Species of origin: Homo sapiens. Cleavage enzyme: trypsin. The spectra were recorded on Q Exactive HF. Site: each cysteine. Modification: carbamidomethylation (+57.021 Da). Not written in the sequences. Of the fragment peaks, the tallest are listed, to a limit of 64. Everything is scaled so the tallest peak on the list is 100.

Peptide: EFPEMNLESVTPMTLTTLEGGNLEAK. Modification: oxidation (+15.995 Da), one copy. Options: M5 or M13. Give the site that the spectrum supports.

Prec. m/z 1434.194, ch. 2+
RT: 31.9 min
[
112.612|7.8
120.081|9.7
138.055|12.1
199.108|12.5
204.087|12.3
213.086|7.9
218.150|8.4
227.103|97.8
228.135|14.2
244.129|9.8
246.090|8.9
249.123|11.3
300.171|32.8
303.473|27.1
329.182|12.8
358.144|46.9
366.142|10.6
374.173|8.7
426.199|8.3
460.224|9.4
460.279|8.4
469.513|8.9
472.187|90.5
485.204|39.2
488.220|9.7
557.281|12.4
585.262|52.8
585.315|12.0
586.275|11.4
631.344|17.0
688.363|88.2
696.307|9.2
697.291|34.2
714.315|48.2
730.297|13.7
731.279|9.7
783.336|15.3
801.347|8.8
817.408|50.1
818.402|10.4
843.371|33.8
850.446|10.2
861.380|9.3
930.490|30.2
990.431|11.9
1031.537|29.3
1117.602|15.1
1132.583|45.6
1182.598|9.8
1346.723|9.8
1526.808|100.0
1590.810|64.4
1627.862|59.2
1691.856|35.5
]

The modification resides on M13; written in full, EFPEMNLESVTPM[+15.9949]TLTTLEGGNLEAK. Looking at b8+ at 990.431, y15+ at 1590.810 and y16+ at 1691.856, the match is with M13, not with M5.

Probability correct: 0.99
Fragment annotation: y2+ at 218.150 | y4+ at 460.279 | y6+ at 631.344 | y7+ at 688.363 | y8+ at 817.408 | y9+ at 930.490 | y10+ at 1031.537 | y11+ at 1132.583 | y13+ at 1346.723 | y15+ at 1590.810 | y16+ at 1691.856 | b3+ at 374.173 | b7+ at 861.380 | b8+ at 990.431 | y3-H2O+ at 329.182 | y15-CH4SO+ at 1526.808 | y16-CH4SO+ at 1627.862 | b4-H2O+ at 485.204 | b6-H2O+ at 730.297 | b6-NH3+ at 731.279 | b7-H2O+ at 843.371 | a2+ at 249.123 | int(PEM) at 358.144 | int(PEMN) at 472.187 | int(EMNL) at 488.220 | int(PEMNLE) at 714.315 | F immonium at 120.081